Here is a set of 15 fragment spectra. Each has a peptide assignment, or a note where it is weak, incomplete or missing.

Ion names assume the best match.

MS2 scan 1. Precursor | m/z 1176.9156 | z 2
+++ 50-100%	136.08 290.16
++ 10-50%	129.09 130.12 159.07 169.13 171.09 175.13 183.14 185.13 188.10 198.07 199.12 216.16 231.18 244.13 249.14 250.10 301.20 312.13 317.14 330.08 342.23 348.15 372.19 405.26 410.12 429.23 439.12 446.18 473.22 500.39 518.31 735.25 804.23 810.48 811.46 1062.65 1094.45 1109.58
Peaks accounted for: no ion series assigned
Sequence: unassigned

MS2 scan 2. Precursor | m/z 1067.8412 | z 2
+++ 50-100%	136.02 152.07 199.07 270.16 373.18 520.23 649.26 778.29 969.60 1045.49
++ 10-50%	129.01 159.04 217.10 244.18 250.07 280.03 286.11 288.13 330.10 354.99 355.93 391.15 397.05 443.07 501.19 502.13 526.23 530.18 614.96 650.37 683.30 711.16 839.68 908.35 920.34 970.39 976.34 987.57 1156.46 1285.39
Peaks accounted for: no ion series assigned
Sequence: unidentified

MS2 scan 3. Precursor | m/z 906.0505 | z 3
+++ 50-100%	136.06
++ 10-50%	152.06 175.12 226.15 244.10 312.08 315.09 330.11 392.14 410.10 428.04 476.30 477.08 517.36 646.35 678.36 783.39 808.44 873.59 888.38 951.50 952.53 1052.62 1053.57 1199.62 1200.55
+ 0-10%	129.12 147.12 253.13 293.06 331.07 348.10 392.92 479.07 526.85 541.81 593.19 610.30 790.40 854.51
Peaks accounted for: no ion series assigned
Sequence: no reliable match

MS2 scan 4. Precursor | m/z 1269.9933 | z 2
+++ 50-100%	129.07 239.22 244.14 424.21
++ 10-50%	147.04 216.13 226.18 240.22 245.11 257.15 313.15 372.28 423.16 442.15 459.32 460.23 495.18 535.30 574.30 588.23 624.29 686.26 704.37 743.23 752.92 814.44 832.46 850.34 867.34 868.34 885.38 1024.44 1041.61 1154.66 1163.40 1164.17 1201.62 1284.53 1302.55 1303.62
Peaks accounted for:
m/z 147.04: y1+
m/z 244.14: y2+
m/z 372.28: y3+
m/z 459.32: y4+
m/z 574.30: y5+
m/z 832.46: y7+
m/z 257.15: b2+
m/z 424.21: b3+
m/z 868.34: b7+
m/z 129.07: y1-H2O+
m/z 226.18: y2-H2O+
m/z 814.44: y7-H2O+
m/z 1201.62: y11-H3PO4+
m/z 1302.55: y12-H3PO4+
m/z 239.22: b2-H2O+
m/z 850.34: b7-H2O+
m/z 885.38: b8-H3PO4+
m/z 1041.61: b10-H3PO4+
m/z 460.23: y4+ isotope
m/z 1303.62: y12-H3PO4+ isotope
Sequence: QKS(+79.97)DAEEDGVTGS(+79.97)QDEEDSKPK (prob. 70%) or QKS(+79.97)DAEEDGVT(+79.97)GSQDEEDSKPK (prob. 25%)
Protein: Calnexin (Canx, P35564); Position in protein: 551-572

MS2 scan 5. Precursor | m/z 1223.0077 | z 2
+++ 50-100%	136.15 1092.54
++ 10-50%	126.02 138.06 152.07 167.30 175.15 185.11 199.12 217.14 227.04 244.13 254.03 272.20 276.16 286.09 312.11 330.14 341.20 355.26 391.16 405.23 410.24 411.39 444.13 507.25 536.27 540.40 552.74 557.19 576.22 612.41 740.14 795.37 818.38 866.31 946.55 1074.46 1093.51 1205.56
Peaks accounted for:
m/z 276.16: y2+
m/z 405.23: y3+
m/z 536.27: y4+
m/z 795.37: y7+
m/z 866.31: y8+
m/z 1092.54: y10+
m/z 1205.56: y11+
m/z 175.15: b2+
m/z 391.16: b4+
m/z 1074.46: y10-H2O+
m/z 272.20: b3-H2O+
m/z 557.19: b6-H2O+
m/z 818.38: b9-H3PO4+
m/z 1093.51: y10+ isotope
Sequence: SSDTPSSSS(+79.97)PLNLPEAGSDMEEK (prob. 50%) or SSDTPSSS(+79.97)SPLNLPEAGSDMEEK (prob. 15%) or SSDTPS(+79.97)SSSPLNLPEAGSDMEEK (prob. 10%) or SSDTPSS(+79.97)SSPLNLPEAGSDMEEK (prob. 5%)
Protein: Capping protein-inhibiting regulator of actin dynamics (Cracd, Q5PR69); Position in protein: 96-118

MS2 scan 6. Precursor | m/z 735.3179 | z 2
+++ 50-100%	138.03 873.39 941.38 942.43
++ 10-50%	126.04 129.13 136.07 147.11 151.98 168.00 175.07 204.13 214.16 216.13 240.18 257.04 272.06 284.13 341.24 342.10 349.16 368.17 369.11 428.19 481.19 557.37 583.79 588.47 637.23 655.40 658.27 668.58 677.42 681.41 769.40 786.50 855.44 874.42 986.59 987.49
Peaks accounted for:
m/z 147.11: y1+
m/z 284.13: y2+
m/z 341.24: y3+
m/z 428.19: y4+
m/z 557.37: y5+
m/z 658.27: y6+
m/z 786.50: y7+
m/z 873.39: y8+
m/z 986.59: y9+
m/z 129.13: y1-H2O+
m/z 769.40: y7-NH3+
m/z 855.44: y8-H2O+
m/z 874.42: y8+ isotope
m/z 987.49: y9+ isotope
Sequence: S(+79.97)TSQLSQTESGHK (prob. 55%) or ST(+79.97)SQLSQTESGHK (prob. 30%) or STS(+79.97)QLSQTESGHK (prob. 15%)
Protein: Regulating synaptic membrane exocytosis protein 1 (Rims1, Q99NE5); Position in protein: 1219-1231

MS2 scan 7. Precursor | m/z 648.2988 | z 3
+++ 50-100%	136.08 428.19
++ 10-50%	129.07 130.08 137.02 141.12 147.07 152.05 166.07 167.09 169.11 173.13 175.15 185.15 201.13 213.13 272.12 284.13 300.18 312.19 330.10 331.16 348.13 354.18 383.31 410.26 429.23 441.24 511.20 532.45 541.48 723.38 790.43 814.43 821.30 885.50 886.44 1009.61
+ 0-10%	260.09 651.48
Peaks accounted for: no ion series assigned
Sequence: not identified

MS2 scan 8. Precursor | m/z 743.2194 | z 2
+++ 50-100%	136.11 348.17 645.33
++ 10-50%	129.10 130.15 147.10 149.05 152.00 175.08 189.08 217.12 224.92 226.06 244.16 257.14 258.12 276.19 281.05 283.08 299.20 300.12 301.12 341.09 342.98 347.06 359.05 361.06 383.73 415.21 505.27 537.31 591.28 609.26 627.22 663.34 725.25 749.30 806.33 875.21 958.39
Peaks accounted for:
m/z 147.10: y1+
m/z 276.19: y2+
m/z 505.27: y4+
m/z 749.30: y6+
m/z 806.33: y7+
m/z 217.12: b2+
m/z 129.10: y1-H2O+
m/z 875.21: y8-H3PO4+
m/z 415.21: b4-H3PO4+
m/z 189.08: a2+
Sequence: TDDT(+79.97)S(+79.97)GEDNDEK (prob. 70%) or T(+79.97)DDTS(+79.97)GEDNDEK (prob. 25%)
Protein: Nuclear receptor corepressor 2 (Ncor2, Q9WU42); Position in protein: 546-557

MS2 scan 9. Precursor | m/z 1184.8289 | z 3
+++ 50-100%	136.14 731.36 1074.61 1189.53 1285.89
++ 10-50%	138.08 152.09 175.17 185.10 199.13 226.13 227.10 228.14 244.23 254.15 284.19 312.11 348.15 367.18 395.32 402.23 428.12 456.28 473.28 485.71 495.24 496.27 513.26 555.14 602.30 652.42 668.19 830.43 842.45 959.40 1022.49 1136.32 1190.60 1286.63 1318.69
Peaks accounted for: no ion series assigned
Sequence: unidentified

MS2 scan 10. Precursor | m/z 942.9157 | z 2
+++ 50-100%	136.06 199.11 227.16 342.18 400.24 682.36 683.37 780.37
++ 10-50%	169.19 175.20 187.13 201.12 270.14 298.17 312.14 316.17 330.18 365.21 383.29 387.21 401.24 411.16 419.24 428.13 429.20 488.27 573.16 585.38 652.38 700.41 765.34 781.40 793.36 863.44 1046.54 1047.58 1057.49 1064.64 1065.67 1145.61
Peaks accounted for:
m/z 175.20: y1+
m/z 419.24: y3+
m/z 683.37: y5+
m/z 780.37: y6+
m/z 1145.61: y9+
m/z 312.14: b3+
m/z 488.27: y4-H3PO4+
m/z 585.38: y5-H3PO4+
m/z 682.36: y6-H3PO4+
m/z 863.44: y7-H3PO4+
m/z 1057.49: y8-NH3+
m/z 793.36: b8-H2O+
m/z 187.13: a2+
m/z 781.40: y6+ isotope
Sequence: LTPEDSPALT(+79.97)PPS(+79.97)PFR (prob. 70%) or LTPEDS(+79.97)PALTPPS(+79.97)PFR (prob. 25%)
Protein: Metabotropic glutamate receptor 1 (Grm1, P97772); Position in protein: 1142-1157

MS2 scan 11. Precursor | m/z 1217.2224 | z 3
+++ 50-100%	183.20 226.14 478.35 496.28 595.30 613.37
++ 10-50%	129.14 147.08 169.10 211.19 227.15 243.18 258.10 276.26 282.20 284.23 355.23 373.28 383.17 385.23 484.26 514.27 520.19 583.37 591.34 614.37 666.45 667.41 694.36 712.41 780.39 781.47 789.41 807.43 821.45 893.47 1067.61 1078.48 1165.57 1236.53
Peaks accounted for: no ion series assigned
Sequence: no peptide assigned

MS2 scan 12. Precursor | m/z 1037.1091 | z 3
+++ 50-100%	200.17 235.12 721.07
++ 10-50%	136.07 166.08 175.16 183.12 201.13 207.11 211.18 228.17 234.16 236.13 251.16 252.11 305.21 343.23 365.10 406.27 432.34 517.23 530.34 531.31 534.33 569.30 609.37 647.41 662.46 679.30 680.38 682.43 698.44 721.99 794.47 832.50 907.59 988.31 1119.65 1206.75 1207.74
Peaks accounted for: no ion series assigned
Sequence: no confident match

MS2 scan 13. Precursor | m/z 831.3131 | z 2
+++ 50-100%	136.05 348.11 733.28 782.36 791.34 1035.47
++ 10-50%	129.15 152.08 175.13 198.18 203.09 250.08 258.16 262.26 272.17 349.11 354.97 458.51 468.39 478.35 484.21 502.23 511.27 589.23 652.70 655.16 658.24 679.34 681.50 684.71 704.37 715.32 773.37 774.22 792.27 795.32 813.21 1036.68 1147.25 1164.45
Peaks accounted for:
m/z 175.13: y1+
m/z 262.26: y2+
m/z 478.35: y4+
m/z 704.37: y6+
m/z 791.34: y7+
m/z 1035.47: y9+
m/z 1164.45: y10+
m/z 203.09: b2+
m/z 589.23: y5-H2O+
m/z 681.50: y12-H3PO4++
m/z 272.17: b3-H3PO4+
m/z 658.24: b6-H3PO4+
m/z 773.37: b7-H3PO4+ or y7-H2O+
m/z 782.36: precursor-H3PO4++
m/z 792.27: y7+ isotope
Sequence: SDS(+79.97)KEEDSPEESSR (prob. 95%)
Monoisotopic mass: 1660.6101 Da; Protein: NOP protein chaperone 1 (Nopchap1, Q9CX66); Position in protein: 123-136; Order taken from the database: S1-D2, S3-K4, E6-D7, P9-E10, E11-S12

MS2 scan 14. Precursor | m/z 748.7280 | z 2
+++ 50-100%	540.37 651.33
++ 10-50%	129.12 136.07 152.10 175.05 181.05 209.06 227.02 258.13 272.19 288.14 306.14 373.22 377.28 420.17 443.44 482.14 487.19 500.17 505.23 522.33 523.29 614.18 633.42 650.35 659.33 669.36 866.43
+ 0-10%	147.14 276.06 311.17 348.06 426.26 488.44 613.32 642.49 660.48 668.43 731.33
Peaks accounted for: no ion series assigned
Sequence: not identified

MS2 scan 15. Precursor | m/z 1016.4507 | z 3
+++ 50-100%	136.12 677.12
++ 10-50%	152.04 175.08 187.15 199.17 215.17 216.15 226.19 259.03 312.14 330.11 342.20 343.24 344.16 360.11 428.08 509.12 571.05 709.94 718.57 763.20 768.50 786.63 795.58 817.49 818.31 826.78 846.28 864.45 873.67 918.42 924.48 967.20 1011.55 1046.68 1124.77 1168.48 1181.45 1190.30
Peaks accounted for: no ion series assigned
Sequence: unidentified

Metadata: Taxon: Mus musculus. Tandem mass spectra were obtained on Orbitrap Fusion Lumos. Fragment masses are of low resolution, good to about 0.5 m/z.